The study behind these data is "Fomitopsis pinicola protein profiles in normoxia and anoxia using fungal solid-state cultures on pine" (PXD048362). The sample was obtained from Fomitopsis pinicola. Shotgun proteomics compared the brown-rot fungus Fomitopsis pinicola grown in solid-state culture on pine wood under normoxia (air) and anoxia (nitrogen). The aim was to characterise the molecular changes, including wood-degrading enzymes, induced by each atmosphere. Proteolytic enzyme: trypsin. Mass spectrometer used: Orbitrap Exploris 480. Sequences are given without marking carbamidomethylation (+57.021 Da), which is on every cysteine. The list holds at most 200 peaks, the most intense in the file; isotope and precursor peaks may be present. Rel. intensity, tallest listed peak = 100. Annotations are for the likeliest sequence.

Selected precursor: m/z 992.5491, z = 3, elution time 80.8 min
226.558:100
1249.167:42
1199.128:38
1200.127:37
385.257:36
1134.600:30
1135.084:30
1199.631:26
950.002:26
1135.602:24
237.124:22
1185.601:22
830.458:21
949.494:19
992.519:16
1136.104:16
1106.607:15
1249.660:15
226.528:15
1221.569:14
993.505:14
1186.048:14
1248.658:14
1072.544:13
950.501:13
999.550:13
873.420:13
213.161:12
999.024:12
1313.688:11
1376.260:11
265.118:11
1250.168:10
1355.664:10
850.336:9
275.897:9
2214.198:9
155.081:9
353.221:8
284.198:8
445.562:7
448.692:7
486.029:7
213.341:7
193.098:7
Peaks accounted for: {"1199.128": "y22²⁺", "1200.127": "y22²⁺ iso2", "385.257": "y3", "1134.600": "y21²⁺", "1199.631": "y22²⁺ iso1", "950.002": "y17²⁺ iso1", "949.494": "y17²⁺", "1248.658": "y23²⁺", "950.501": "y17²⁺ iso2", "999.024": "y18²⁺", "1355.664": "y12-NH3", "284.198": "b3"}
Top candidate: LLGPVVEGTIVPNGTRVPGTNYQLDPIR [very likely]
Mods: none
Molecular formula: C133H219N37O40
Theoretical neutral mass: 2974.6240 Da
Precursor mass error: +0.5 ppm
Explained intensity: 33%
Bond coverage: 7 of 27
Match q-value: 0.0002
Neutral mass: 2974.625 Da